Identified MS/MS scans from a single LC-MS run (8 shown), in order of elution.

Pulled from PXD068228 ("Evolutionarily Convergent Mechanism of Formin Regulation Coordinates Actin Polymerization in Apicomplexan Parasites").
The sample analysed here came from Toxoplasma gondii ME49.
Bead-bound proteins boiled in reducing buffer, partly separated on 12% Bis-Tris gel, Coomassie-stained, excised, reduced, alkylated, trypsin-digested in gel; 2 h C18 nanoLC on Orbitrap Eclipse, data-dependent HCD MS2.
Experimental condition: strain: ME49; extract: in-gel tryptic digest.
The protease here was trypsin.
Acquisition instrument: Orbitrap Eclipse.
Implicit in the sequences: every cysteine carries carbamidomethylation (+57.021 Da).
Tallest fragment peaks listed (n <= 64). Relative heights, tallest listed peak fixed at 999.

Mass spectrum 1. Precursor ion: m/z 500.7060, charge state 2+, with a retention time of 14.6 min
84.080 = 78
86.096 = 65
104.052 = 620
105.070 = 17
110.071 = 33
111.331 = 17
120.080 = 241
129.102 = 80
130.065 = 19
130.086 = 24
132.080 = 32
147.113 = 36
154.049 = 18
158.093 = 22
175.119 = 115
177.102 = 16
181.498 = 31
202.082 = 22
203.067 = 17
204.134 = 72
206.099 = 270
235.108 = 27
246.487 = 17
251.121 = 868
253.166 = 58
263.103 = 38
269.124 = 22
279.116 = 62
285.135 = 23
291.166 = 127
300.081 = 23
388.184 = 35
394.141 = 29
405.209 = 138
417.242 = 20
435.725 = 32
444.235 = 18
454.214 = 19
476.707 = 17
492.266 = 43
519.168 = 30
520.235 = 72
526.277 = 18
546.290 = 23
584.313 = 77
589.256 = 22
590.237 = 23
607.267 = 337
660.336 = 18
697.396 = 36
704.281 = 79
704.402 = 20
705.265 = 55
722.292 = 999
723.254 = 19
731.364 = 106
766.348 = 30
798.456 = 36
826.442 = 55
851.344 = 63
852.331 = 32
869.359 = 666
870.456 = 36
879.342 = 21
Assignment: MFDSDNSGK 99%
Calculated mass: 999.3968 Da
Mass error: +0.7 ppm
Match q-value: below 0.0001
Species: Toxoplasma gondii
Stretches of unproven order: none
Fragment annotation: y1 (147.113); y2 (204.134); y3 (291.166); y4 (405.209); y5 (520.235); y6 (607.267); y7 (722.292); y8 (869.359); b2 (279.116); b3 (394.141); y1-H2O (129.102); y1-NH3 (130.086); y4-NH3 (388.184); y6-H2O (589.256); y6-NH3 (590.237); y7-H2O (704.281); y7-NH3 (705.265); y8-H2O (851.344); y8-NH3 (852.331); a2 (251.121); int(NS) (202.082); int(DS) (203.067); int(FD-CO) (235.108); int(FD) (263.103); imm K-NH3 (84.080); imm M (104.052); imm F (120.080)

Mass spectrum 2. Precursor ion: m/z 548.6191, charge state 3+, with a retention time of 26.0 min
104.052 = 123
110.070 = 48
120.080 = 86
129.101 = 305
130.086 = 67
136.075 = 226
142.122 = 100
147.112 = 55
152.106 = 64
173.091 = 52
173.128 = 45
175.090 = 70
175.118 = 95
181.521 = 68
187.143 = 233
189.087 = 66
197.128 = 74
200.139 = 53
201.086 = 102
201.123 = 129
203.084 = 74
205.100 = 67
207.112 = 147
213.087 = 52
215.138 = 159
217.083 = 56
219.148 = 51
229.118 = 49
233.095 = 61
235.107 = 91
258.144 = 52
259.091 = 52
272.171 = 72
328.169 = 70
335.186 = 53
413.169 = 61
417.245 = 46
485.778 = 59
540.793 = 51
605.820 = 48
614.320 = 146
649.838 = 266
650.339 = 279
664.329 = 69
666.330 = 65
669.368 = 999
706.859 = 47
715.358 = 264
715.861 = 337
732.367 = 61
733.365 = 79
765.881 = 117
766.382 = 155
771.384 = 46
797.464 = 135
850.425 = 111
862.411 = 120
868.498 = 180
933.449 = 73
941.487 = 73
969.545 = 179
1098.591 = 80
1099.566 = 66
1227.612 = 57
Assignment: LTMAEETAKPQATPR 99%
Calculated mass: 1642.8349 Da
Mass error: +0.4 ppm
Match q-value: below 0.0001
Species: Toxoplasma gondii
Stretches of unproven order: P10-T13
Fragment annotation: y1 (175.118); y2 (272.171); y6 (669.368); y6 2+ (335.186); y7 (797.464); y8 (868.498); y9 (969.545); y10 (1098.591); y11 2+ (614.320); y12 2+ (649.838); y13 2+ (715.358); y14 2+ (765.881); b2 (215.138); y10-H2O 2+ (540.793); b2-H2O (197.128); b3-H2O (328.169); a2 (187.143); int(TA) (173.091); int(MA-CO) (175.090); int(AK) (200.139); int(AE) (201.086); int(MA) (203.084); int(TM-CO) (205.100); int(TM) (233.095); int(EE) (259.091); imm M (104.052); y12 2+ isotope (650.339); y13 2+ isotope (715.861); y14 2+ isotope (766.382)

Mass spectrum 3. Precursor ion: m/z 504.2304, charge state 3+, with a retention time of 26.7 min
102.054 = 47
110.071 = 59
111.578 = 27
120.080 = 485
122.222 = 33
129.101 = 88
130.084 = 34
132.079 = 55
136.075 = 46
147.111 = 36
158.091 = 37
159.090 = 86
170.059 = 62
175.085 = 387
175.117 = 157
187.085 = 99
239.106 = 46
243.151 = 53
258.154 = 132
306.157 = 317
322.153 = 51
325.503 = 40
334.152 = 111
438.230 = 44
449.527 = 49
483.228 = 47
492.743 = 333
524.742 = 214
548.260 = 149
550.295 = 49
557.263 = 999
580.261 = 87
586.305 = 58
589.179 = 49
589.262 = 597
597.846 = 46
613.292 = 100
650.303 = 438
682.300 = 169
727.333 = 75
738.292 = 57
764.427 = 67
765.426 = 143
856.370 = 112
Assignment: FWEGASRPEEM[Oxidation]R 90%
Calculated mass: 1509.6671 Da
Mass error: +1.5 ppm
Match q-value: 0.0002
Species: Toxoplasma gondii
Stretches of unproven order: G4-E10
Fragment annotation: y1 (175.117); y2 (322.153); y9 2+ (524.742); y10 2+ (589.262); y11 2+ (682.300); b2 (334.152); y1-NH3 (158.091); y2-CH4SO (258.154); y5-CH4SO (613.292); y9-CH4SO 2+ (492.743); y10-CH4SO 2+ (557.263); y10-H2O 2+ (580.261); y11-CH4SO 2+ (650.303); a2 (306.157); imm E (102.054); imm F (120.080); imm W (159.090)

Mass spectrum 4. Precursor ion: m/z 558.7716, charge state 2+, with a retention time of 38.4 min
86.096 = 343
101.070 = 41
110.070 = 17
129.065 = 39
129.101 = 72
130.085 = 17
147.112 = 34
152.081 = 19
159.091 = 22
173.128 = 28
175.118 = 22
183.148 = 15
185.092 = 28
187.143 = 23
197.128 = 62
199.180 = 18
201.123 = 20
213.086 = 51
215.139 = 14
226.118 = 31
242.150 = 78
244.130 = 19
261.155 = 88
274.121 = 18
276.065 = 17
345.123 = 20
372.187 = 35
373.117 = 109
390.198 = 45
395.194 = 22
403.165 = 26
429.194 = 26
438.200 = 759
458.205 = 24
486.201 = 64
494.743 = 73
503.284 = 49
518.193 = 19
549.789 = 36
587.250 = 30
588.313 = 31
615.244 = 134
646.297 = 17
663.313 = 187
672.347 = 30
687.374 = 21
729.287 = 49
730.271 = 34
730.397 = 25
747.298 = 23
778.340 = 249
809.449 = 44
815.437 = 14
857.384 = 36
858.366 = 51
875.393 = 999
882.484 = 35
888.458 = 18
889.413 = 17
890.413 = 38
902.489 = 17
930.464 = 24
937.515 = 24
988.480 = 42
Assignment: GALPDCLENK 99%
Calculated mass: 1115.5281 Da
Mass error: +0.5 ppm
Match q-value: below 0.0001
Species: Toxoplasma gondii
Stretches of unproven order: G1-A2
Fragment annotation: y1 (147.112); y2 (261.155); y3 (390.198); y4 (503.284); y5 (663.313); y6 (778.340); y7 (875.393); y7 2+ (438.200); y8 (988.480); y8 2+ (494.743); b2 (129.065); b3 (242.150); y1-H2O (129.101); y1-NH3 (130.085); y2-NH3 (244.130); y3-H2O (372.187); y7-H2O (857.384); y7-NH3 (858.366); y7-H2O 2+ (429.194); a2 (101.070); int(PD-CO) (185.092); int(PD) (213.086); int(CL) (274.121); int(DC) (276.065); int(PDC) (373.117); int(CLE) (403.165); int(LPDC) (486.201); int(DCLE) (518.193); int(PDCLE) (615.244); int(PDCLEN) (729.287); imm L/I (86.096)

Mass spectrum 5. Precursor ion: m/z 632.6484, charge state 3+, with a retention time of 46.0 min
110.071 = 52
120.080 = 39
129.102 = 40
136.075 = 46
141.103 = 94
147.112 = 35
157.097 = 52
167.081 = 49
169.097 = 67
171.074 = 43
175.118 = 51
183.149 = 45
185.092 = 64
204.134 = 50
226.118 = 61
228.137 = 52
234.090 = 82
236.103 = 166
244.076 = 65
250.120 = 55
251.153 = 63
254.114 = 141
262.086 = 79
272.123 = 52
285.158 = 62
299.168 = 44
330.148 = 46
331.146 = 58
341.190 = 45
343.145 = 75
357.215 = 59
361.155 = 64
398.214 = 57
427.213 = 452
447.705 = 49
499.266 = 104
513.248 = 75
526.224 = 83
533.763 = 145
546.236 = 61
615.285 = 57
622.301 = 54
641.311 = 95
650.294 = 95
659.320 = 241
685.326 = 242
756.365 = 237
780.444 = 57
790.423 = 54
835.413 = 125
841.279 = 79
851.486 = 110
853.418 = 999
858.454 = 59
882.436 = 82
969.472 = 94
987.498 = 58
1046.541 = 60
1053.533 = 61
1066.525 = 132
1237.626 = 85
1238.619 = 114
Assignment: CTVQGLPSSLPAGETGHGK 99%
Calculated mass: 1894.9207 Da
Mass error: +1.4 ppm
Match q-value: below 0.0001
Species: Toxoplasma gondii
Stretches of unproven order: C1-T2, Q4-G5, S9-L10, P11-A12, G13-E14
Fragment annotation: y1 (147.112); y2 (204.134); y3 (341.190); y4 (398.214); y5 (499.266); y7 (685.326); y9 (853.418); y9 2+ (427.213); y11 (1053.533); y13 (1237.626); b2 (262.086); b3 (361.155); b5 (546.236); b6 (659.320); b7 (756.365); y1-H2O (129.102); y9-H2O (835.413); b2-H2O (244.076); b3-H2O (343.145); b6-H2O (641.311); a2 (234.090); int(PA-CO) (141.103); int(PS-CO) (157.097); int(PS-H2O) (167.081); int(PA) (169.097); int(PS) (185.092); int(PAG) (226.118); int(VQ) (228.137); int(PSS-H2O) (254.114); int(PSS) (272.123); int(VQG) (285.158); imm H (110.071)

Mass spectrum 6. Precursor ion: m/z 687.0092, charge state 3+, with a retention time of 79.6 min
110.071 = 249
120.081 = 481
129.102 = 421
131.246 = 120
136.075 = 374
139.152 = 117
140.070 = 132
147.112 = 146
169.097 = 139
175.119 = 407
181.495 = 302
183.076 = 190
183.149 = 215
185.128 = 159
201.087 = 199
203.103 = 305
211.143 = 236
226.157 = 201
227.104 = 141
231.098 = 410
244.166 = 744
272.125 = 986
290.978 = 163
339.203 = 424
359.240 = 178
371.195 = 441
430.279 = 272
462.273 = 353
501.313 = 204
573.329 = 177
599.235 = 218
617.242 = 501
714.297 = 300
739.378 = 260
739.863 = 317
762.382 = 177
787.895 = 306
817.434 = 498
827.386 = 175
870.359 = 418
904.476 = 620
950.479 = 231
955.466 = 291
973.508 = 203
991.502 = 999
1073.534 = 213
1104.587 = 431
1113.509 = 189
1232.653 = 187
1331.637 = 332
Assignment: TEAEDAPLQLSSMGQAAALR 99%
Calculated mass: 2058.0052 Da
Mass error: +0.3 ppm
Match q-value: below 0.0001
Species: Toxoplasma gondii
Stretches of unproven order: T1-E2, A3-A6, M13-Q15, A18-L19
Fragment annotation: y1 (175.119); y3 (359.240); y4 (430.279); y5 (501.313); y8 (817.434); y9 (904.476); y10 (991.502); y11 (1104.587); y12 (1232.653); b2 (231.098); b6 (617.242); b7 (714.297); b8 (827.386); b6-H2O (599.235); a2 (203.103); int(PLQ) (339.203)

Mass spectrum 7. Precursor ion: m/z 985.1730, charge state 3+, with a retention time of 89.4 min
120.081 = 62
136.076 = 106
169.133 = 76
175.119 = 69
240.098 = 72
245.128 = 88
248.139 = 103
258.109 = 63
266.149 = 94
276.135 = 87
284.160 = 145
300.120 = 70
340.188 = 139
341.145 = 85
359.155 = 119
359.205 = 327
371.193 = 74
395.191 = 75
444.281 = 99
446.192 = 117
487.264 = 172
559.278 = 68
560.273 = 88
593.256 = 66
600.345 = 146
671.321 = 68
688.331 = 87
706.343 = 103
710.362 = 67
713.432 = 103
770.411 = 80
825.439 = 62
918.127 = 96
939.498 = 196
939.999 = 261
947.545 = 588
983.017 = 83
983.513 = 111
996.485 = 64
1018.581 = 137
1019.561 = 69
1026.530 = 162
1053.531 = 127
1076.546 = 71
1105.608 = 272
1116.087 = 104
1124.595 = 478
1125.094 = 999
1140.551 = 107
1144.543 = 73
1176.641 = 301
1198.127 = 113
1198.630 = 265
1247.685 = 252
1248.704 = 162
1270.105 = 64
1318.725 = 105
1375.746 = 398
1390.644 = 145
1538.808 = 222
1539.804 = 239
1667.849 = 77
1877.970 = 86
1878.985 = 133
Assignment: LSTEQFPVSSPLEYGAAASAPHLLQPSR 99%
Calculated mass: 2952.4981 Da
Mass error: -0.3 ppm
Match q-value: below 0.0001
Species: Toxoplasma gondii
Stretches of unproven order: L1-Q5, P7-V8, P11-L12, P21-H22, P26-S27
Fragment annotation: y1 (175.119); y3 (359.205); y4 (487.264); y5 (600.345); y6 (713.432); y8 (947.545); y9 (1018.581); y10 (1105.608); y11 (1176.641); y12 (1247.685); y13 (1318.725); y14 (1375.746); y15 (1538.808); y16 (1667.849); y18 2+ (939.498); y19 2+ (983.017); y20 2+ (1026.530); y22 2+ (1124.595); y23 2+ (1198.127); b5 (559.278); b6 (706.343); y22-NH3 2+ (1116.087); b3-H2O (284.160); b6-H2O (688.331); int(EQ-H2O) (240.098); int(FP) (245.128); int(QF-CO) (248.139); int(EQ) (258.109); int(QF) (276.135); int(PLE) (340.188); int(TEQ-H2O) (341.145); int(TEQ) (359.155); int(PVSS) (371.193); int(STEQ) (446.192); int(PLEYG) (560.273); imm F (120.081); imm Y (136.076); y18 2+ isotope (939.999); y19 2+ isotope (983.513); y22 2+ isotope (1125.094); y23 2+ isotope (1198.630); y15 isotope (1539.804)

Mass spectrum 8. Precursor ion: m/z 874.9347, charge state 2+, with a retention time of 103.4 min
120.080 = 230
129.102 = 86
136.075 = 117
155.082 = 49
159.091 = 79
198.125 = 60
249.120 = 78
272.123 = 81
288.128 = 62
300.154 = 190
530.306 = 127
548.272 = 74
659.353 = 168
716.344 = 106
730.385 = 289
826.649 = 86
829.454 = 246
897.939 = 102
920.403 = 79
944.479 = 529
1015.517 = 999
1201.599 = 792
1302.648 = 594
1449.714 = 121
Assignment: ADLFTWADVAELNAGR 99%
Calculated mass: 1747.8529 Da
Mass error: +1.1 ppm
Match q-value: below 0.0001
Species: Toxoplasma gondii
Stretches of unproven order: A1-L3, L12-R16
Fragment annotation: y5 (530.306); y6 (659.353); y7 (730.385); y8 (829.454); y9 (944.479); y10 (1015.517); y11 (1201.599); y12 (1302.648); y13 (1449.714); b3 (300.154); b5 (548.272); b6-H2O (716.344); imm F (120.080); imm W (159.091)